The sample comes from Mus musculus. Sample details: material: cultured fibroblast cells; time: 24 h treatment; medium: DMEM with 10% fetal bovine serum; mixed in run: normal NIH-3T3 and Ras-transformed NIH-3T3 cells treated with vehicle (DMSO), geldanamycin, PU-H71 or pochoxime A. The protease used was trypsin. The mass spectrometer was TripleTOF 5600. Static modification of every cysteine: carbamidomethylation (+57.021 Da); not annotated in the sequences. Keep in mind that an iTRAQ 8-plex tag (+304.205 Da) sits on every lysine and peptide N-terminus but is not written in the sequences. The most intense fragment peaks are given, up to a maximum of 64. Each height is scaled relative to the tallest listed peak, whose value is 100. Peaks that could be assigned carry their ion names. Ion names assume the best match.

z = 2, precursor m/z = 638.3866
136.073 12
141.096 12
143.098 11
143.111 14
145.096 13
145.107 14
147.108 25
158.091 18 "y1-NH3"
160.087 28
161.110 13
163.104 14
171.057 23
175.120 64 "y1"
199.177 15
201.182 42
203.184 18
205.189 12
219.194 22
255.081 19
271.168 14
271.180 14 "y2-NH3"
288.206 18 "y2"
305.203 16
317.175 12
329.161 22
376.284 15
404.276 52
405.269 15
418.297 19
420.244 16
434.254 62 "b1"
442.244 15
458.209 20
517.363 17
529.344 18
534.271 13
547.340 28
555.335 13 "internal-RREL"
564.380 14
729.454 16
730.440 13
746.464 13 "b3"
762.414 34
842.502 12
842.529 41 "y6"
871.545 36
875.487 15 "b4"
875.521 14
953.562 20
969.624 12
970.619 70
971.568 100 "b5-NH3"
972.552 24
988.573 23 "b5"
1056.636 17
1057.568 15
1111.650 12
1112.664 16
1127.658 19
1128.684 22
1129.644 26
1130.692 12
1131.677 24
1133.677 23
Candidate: ERRELIR
Chance of being right: 65%
Not ruled out: ERREIIR (30%)
Precursor neutral mass: 1274.759 Da